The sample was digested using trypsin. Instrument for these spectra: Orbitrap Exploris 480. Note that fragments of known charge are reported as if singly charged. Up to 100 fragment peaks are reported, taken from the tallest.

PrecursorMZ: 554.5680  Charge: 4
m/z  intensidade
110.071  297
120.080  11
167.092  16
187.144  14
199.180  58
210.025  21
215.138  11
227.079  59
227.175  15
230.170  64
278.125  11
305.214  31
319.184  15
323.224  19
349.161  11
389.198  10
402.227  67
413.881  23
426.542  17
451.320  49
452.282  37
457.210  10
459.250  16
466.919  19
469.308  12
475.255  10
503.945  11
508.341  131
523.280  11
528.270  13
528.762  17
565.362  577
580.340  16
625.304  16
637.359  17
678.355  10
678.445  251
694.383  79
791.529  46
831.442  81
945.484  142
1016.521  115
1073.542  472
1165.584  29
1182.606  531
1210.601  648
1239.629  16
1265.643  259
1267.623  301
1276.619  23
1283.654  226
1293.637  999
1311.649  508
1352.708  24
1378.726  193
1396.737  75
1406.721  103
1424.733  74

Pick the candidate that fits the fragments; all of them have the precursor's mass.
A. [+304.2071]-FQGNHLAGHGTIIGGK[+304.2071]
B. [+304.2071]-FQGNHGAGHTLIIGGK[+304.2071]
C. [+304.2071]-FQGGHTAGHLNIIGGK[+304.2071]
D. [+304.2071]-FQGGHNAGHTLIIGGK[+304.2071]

D
b and y ions with a match: 9 for A, 14 for B, 11 for C and 16 for D.

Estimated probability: 0.99
Peaks accounted for: 1293.637 = b(10)-18, 1210.601 = b(9), 565.362 = y(3), 1182.606 = a(9), 1311.649 = b(10), 1073.542 = b(8), 110.071 = Imm-H, 678.445 = y(4), 1283.654 = a(10), 945.484 = b(6), 508.341 = y(2), 1016.521 = b(7), 1406.721 = b(11)-18, 831.442 = b(5), 694.383 = b(4), 1396.737 = a(11), 1424.733 = b(11), 199.180 = int. LI-28, 451.320 = y(1), 791.529 = y(5), 452.282 = b(1), 305.214 = whole tag, 637.359 = b(3), 528.762 = b(8)-17^2, 580.340 = b(2), 227.175 = int. LI, 187.144 = int. TL-28, 528.270 = b(8)-18^2, 215.138 = int. TL, 120.080 = Imm-F